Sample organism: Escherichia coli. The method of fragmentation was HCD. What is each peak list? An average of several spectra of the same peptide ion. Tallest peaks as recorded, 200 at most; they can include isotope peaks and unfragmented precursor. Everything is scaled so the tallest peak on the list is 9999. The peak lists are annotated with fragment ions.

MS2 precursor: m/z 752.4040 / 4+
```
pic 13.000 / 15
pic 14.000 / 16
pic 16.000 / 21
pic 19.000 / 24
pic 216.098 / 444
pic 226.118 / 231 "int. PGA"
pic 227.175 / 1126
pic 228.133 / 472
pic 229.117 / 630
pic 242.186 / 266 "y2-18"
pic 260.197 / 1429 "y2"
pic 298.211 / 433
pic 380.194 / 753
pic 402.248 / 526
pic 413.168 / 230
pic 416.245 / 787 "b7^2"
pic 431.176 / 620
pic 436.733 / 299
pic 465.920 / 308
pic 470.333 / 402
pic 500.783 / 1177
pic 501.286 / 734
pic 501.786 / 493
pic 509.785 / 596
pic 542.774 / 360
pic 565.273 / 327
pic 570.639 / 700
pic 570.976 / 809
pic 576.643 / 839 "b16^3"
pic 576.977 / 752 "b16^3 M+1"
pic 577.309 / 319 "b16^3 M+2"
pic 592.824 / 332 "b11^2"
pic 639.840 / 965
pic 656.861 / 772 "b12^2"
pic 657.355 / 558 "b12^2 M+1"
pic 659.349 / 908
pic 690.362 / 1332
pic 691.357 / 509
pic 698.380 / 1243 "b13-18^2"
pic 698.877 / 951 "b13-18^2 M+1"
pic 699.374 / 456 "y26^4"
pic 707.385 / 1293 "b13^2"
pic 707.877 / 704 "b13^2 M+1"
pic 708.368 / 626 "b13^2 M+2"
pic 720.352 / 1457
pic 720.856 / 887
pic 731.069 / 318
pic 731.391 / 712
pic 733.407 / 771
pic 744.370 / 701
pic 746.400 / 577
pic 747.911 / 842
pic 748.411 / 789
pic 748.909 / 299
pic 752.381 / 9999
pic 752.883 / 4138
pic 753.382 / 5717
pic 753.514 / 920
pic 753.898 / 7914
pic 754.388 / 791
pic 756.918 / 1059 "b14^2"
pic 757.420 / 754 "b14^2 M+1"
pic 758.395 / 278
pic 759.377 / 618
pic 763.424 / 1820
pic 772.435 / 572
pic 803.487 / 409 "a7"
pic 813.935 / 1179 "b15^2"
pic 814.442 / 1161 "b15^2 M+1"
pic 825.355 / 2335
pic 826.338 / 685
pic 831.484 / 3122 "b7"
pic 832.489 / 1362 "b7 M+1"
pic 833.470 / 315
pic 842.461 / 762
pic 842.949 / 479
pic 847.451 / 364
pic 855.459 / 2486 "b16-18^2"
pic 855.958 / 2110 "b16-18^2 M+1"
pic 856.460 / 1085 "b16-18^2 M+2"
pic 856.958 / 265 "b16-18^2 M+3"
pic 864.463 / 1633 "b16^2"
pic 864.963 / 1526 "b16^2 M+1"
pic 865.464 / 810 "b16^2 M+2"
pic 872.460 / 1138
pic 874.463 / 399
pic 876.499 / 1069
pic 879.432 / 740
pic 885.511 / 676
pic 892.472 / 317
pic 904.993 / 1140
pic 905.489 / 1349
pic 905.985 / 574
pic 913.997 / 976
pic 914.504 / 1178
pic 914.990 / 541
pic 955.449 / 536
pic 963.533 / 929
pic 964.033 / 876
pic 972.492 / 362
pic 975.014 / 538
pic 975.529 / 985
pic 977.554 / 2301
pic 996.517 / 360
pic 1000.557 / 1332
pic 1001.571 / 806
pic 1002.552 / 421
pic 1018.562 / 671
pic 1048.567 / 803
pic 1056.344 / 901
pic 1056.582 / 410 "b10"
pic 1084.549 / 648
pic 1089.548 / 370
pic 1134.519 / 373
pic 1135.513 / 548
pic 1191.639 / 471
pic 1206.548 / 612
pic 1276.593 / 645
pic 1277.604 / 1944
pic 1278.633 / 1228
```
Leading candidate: LVHRDPLPGAQQTVNTAVPPSLSAHC(cam)LK (90%)
Formula: C131H216N40O39S
Monoisotopic mass: 3005.5869 Da
Bonds covered: 10 of 27
Stretches of unproven order: L1-V2, H3-L7, P8-A10, A17-C26, L27-K28